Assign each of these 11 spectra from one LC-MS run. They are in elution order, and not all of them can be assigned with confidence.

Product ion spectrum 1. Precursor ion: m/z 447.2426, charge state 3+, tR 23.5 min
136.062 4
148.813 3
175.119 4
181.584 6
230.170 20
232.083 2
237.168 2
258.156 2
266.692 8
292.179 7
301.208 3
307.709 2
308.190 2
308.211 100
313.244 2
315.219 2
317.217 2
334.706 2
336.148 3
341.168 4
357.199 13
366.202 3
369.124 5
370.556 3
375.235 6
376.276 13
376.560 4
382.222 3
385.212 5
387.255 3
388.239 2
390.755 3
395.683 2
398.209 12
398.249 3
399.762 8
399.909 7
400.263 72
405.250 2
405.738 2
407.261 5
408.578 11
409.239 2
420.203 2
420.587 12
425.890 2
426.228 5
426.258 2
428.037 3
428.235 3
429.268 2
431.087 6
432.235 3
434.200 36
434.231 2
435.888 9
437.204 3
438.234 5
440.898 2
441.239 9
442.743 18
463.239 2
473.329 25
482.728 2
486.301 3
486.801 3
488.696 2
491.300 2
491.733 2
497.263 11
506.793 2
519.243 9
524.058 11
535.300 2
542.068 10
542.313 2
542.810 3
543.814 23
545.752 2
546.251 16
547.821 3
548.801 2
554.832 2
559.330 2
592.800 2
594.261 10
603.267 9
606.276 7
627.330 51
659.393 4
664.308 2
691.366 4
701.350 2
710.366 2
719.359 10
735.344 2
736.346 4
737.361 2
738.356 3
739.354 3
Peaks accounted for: -
Peptide: no peptide assigned

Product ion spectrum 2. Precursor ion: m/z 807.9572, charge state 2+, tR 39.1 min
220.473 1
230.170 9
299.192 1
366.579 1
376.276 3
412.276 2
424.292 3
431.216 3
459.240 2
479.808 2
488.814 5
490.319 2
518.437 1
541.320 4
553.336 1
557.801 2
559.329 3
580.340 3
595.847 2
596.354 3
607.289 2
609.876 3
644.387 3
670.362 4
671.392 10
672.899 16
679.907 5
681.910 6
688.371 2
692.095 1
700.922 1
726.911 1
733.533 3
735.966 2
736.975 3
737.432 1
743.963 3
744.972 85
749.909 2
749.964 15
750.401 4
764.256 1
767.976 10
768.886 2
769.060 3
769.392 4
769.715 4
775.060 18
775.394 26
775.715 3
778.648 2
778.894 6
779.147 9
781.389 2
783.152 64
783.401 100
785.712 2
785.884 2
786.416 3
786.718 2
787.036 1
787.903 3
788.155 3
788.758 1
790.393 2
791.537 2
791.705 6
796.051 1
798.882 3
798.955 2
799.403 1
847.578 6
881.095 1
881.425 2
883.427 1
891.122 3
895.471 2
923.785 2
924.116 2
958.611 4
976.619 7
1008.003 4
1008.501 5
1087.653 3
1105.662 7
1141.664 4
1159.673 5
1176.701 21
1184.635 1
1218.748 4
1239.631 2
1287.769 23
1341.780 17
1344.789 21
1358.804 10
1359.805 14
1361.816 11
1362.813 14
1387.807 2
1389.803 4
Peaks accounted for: 376.28 (y1 +K[TMT6plex]); 733.53 (y2 +K[TMT6plex]); 847.58 (y3 +N); 976.62 (y4 +E); 488.81 (y4^2); 1105.66 (y5 +E); 553.34 (y5^2); 1218.75 (y6 +L); 609.88 (y6^2); 1239.63 (b6); 958.61 (y4-H2O); 479.81 (y4-H2O^2); 1087.65 (y5-H2O); 412.28 (b2-H3PO4); 541.32 (b3-H3PO4); 670.36 (b4-H3PO4); 1141.66 (b6-H3PO4); 798.96 (parent-H2O^2); 230.17 (cleaved tag)
Peptide: [TMT6plex]-S[Phospho]LEENK[TMT6plex]K[TMT6plex]
Confidence in the match: 45%
Next best: [TMT6plex]-S[Phospho]IEENK[TMT6plex]K[TMT6plex] [45%]

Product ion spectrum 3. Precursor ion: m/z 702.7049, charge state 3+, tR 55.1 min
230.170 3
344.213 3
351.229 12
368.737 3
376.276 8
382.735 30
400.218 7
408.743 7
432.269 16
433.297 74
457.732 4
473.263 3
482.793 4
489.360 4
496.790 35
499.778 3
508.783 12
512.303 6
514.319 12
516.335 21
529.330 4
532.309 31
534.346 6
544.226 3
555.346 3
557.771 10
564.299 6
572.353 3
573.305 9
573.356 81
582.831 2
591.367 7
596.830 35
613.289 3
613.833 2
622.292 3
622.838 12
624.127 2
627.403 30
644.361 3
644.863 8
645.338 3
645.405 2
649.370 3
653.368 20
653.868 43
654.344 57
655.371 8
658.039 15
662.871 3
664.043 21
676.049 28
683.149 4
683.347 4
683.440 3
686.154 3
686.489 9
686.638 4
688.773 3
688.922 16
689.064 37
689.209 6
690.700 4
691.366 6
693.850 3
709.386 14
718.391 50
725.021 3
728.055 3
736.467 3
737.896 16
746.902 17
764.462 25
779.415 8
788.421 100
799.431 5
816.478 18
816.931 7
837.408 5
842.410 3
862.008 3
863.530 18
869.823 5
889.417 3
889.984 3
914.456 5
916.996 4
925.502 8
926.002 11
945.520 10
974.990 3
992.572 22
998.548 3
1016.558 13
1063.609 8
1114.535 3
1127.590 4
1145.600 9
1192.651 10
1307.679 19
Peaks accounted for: -
Peptide: not identified

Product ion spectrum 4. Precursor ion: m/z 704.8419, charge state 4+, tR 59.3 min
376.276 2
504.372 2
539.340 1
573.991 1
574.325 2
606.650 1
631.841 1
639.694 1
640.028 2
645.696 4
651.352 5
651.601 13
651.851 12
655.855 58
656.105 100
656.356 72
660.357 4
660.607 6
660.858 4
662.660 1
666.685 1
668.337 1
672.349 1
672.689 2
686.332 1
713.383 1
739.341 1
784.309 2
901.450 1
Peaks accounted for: 376.28 (y1 +K[TMT6plex]); 713.38 (y10^2); 660.36 (b4)
Peptide: [TMT6plex]-QNTSY[Phospho]NIC[Carbamidomethyl]TTNNINNEIHK[TMT6plex]
Confidence in the match: 55%

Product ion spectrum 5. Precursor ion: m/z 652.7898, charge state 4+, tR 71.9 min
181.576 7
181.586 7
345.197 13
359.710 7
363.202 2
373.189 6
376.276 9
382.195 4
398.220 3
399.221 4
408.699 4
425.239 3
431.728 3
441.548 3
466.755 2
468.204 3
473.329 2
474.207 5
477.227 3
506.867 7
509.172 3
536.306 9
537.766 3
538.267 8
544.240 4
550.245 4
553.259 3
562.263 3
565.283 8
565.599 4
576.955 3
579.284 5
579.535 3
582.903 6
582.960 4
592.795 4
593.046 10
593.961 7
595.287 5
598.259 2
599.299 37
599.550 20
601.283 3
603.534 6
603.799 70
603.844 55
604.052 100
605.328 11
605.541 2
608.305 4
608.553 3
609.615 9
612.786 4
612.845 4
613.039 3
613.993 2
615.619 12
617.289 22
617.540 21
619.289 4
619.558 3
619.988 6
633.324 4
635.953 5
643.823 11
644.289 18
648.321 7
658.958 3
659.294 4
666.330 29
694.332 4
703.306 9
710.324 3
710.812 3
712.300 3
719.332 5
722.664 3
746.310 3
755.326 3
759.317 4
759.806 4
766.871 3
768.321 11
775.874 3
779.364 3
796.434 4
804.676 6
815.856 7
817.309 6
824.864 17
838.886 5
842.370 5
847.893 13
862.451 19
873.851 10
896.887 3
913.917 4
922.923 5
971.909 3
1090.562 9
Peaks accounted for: -
Peptide: no confident match

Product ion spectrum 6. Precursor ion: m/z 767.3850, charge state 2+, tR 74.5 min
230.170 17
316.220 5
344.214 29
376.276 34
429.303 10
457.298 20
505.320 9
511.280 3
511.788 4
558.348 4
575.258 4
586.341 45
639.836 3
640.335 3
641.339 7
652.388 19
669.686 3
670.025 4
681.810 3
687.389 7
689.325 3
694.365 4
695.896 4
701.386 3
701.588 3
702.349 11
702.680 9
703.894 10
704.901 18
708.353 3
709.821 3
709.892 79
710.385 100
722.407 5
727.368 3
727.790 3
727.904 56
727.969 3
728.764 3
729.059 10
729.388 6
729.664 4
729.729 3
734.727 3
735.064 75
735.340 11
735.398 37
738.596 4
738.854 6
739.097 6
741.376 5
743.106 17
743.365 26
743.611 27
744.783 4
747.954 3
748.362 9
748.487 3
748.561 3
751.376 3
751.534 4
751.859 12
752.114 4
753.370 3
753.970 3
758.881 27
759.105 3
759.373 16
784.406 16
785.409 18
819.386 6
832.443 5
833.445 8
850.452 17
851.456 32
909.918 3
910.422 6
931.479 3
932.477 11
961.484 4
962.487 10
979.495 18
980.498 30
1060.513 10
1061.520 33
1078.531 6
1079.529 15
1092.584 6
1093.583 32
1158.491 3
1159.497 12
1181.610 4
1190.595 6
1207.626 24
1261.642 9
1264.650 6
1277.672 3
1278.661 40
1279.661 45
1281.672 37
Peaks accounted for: 376.28 (y1 +K[TMT6plex]); 505.32 (y2 +E); 652.39 (y3 +F); 819.39 (y4 +S[Phospho]); 344.21 (b1 +[TMT6plex]-N); 457.30 (b2 +L); 586.34 (b3 +E); 1158.49 (b7); 850.45 (y5-H3PO4); 979.50 (y6-H3PO4); 1092.58 (y7-H3PO4); 784.41 (b5-H3PO4); 931.48 (b6-H3PO4); 1060.51 (b7-H3PO4); 316.22 (a1); 429.30 (a2); 558.35 (a3); 230.17 (cleaved tag)
Peptide: [TMT6plex]-NLEES[Phospho]FEK[TMT6plex]
Confidence in the match: 95%
Explained intensity: 20%
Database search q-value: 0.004
From protein: Uncharacterized protein (PF3D7_0402400, Q8I202)
Organism: Plasmodium falciparum

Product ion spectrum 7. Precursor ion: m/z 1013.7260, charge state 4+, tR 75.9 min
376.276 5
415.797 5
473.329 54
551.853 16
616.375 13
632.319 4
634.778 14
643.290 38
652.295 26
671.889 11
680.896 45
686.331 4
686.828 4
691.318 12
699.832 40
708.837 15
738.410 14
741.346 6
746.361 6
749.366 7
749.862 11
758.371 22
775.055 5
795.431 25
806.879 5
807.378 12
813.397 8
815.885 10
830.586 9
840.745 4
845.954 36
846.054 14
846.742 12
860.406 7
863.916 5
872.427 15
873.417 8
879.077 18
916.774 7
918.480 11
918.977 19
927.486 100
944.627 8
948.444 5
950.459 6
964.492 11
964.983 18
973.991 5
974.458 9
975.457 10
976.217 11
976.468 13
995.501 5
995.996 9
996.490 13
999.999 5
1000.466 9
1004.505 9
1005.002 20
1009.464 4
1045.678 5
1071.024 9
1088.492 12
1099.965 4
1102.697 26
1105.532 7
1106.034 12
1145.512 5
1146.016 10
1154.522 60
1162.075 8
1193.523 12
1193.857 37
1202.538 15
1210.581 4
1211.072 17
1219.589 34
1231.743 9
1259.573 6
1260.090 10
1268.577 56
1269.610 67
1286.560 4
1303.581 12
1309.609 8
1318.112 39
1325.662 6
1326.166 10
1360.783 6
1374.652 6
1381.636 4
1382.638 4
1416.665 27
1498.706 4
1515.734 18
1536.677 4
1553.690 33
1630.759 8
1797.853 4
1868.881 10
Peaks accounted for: -
Peptide: no reliable match

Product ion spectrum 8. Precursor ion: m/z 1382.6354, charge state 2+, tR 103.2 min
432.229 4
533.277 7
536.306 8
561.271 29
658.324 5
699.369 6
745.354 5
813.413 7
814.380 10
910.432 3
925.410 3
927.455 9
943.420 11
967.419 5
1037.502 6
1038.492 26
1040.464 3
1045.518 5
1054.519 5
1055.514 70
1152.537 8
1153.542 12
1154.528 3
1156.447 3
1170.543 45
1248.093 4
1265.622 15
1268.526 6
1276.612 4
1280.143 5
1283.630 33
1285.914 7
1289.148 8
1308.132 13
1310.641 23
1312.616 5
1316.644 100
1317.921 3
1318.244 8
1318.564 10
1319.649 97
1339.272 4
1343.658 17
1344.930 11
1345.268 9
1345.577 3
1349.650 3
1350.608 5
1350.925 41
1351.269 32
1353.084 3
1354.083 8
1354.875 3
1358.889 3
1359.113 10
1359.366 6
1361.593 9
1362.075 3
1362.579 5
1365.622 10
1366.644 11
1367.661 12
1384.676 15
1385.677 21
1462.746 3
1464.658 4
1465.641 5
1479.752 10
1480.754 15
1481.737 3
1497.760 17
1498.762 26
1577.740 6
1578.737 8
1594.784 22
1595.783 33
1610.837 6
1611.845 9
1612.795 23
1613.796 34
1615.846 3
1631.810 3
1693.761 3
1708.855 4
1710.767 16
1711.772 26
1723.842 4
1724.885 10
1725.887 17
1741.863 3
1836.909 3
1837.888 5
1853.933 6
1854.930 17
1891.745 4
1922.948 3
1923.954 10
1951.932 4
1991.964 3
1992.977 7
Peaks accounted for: 536.31 (y2 +C[Carbamidomethyl]K[TMT6plex]); 814.38 (y4 +MM[Oxidation]); 927.46 (y5 +L); 1367.66 (b9); 1480.75 (b10 +L); 1594.78 (b11 +N); 910.43 (y5-NH3); 1154.53 (y16-H3PO4^2); 1349.65 (b9-H2O); 1350.61 (b9-NH3); 1462.75 (b10-H2O); 1577.74 (b11-NH3); 1578.74 (b11-NH3 13C); 1595.78 (b11 13C)
Peptide: [TMT6plex]-ENMEILS[Phospho]QLLNY[Phospho]LMM[Oxidation]C[Carbamidomethyl]K[TMT6plex]
Confidence in the match: 25%
Next best: [TMT6plex]-ENMEILS[Phospho]QLLNY[Phospho]LM[Oxidation]MC[Carbamidomethyl]K[TMT6plex] [20%]

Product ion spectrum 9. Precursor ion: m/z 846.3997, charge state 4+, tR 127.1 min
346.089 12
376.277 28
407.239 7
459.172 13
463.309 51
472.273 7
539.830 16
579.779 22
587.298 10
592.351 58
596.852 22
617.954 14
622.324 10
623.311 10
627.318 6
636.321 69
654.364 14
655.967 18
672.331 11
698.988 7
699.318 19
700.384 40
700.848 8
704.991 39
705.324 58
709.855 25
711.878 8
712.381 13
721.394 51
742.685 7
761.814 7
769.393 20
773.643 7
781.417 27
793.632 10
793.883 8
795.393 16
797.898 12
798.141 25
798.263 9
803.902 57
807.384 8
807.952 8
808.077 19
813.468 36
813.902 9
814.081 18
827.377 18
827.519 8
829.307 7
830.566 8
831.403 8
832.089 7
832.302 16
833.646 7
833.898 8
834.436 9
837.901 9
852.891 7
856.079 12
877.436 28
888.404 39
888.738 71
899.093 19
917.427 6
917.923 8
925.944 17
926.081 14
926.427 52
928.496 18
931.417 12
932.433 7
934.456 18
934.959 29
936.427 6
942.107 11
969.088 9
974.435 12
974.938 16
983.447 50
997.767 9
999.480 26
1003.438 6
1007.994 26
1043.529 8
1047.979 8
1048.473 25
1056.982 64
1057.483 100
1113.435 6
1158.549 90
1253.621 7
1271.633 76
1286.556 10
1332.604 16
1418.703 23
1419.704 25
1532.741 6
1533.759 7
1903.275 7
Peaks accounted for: -
Peptide: unknown

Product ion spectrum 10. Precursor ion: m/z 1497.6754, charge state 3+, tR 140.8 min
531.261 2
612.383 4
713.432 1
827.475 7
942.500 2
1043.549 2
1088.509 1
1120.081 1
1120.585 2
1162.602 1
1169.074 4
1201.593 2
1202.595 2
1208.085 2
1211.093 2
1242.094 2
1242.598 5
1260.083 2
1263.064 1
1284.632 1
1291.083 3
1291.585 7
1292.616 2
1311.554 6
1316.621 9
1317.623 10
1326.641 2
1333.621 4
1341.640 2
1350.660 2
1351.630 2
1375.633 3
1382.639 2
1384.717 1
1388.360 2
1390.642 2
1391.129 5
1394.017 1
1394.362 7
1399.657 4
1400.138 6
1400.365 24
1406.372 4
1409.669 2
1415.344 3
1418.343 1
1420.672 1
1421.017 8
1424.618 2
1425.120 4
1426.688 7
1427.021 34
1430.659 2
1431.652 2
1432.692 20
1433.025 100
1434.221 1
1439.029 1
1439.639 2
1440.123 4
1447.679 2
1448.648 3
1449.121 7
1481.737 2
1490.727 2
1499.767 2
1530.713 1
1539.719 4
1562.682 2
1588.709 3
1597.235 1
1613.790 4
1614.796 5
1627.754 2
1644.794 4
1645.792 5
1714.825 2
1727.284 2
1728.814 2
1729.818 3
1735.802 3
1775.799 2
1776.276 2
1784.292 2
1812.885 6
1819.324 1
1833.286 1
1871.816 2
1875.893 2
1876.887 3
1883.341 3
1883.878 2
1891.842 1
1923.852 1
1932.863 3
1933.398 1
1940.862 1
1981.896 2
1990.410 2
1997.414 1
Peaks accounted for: -
Peptide: none found

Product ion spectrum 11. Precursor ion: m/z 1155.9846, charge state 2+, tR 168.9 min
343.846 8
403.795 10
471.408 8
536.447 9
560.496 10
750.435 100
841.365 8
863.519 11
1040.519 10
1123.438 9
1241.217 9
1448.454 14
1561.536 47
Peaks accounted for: 750.44 (y4); 863.52 (y5 +I); 1448.45 (b11); 1561.54 (b12 +I)
Peptide: [Acetyl]-TTFTFNS[Phospho]C[Carbamidomethyl]S[Phospho]AEIPNYK[TMT6plex]
Confidence in the match: 20%
Next best: [Acetyl]-T[Phospho]TFTFNSC[Carbamidomethyl]S[Phospho]AEIPNYK[TMT6plex] [10%]; [Acetyl]-TTFT[Phospho]FNSC[Carbamidomethyl]S[Phospho]AEIPNYK[TMT6plex] [5%]; [Acetyl]-TT[Phospho]FTFNSC[Carbamidomethyl]S[Phospho]AEIPNYK[TMT6plex] [5%]

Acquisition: Sample species: Plasmodium falciparum 3D7. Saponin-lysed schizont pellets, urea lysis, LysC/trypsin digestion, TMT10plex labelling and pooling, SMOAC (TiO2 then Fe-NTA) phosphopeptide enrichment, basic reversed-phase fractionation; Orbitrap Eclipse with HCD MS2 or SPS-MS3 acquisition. Sample conditions: strain: 3D7 DiCre PP7-HA:loxP; material: schizonts (saponin-lysed parasite pellet); medium: RPMI 1640 with Albumax II in human erythrocytes; extract: SMOAC phosphopeptide enrichment, basic reversed-phase fractionation; tmt channels: vehicle (DMSO) vs rapamycin-induced PP7 disruption, 5 each; fraction: fraction 4. Digest: trypsin. Run on Orbitrap Eclipse, fragmented with CID.